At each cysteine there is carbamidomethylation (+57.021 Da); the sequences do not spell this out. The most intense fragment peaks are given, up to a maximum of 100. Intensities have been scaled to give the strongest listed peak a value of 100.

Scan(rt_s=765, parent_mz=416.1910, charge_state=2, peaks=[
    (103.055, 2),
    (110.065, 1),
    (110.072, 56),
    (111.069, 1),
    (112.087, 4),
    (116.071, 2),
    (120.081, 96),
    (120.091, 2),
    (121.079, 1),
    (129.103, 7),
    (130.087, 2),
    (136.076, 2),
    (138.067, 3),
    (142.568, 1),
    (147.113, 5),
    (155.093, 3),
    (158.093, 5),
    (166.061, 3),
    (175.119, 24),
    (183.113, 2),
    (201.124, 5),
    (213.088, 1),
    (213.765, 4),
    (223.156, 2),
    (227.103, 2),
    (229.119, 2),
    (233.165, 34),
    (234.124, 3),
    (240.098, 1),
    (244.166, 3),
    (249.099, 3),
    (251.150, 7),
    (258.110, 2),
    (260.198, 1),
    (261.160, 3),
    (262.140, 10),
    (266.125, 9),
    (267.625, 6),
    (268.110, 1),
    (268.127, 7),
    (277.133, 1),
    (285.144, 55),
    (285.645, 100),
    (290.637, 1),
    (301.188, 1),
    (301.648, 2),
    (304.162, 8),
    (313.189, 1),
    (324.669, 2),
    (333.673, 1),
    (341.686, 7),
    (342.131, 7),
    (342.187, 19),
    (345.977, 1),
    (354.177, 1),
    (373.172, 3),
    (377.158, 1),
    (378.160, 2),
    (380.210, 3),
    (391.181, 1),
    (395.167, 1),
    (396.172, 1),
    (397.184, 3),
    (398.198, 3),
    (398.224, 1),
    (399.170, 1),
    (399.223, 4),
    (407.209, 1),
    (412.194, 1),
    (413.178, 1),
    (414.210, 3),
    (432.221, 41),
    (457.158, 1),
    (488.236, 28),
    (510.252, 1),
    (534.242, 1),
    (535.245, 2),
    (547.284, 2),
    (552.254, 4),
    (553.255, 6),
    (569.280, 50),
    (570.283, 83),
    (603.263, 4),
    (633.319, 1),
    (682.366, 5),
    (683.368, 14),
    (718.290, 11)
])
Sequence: IDDPEDK
Match probability: 90%
Competing matches: none found
Molecular formula: C34H54N8O16
Matched intensity: 9%
Bonds covered: 6 of 6
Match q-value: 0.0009
Fragment matches: {"y1-H2O": 129.103, "y1-NH3": 130.087, "y1": 147.113, "a2": 201.124, "b2": 229.119, "y2": 262.140, "y3-H2O": 373.172, "y3": 391.181, "y4": 488.236, "y5": 603.263, "y6": 718.290}

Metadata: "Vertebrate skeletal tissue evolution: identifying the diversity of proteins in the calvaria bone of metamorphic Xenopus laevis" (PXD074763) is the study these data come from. The sample analysed here came from Xenopus laevis. Recorded for this sample: material: calvaria bone (frontoparietal); time: stage NF60 (metamorphic tadpole). The peptides result from digestion with trypsin. Instrument: Q Exactive HF-X, HCD.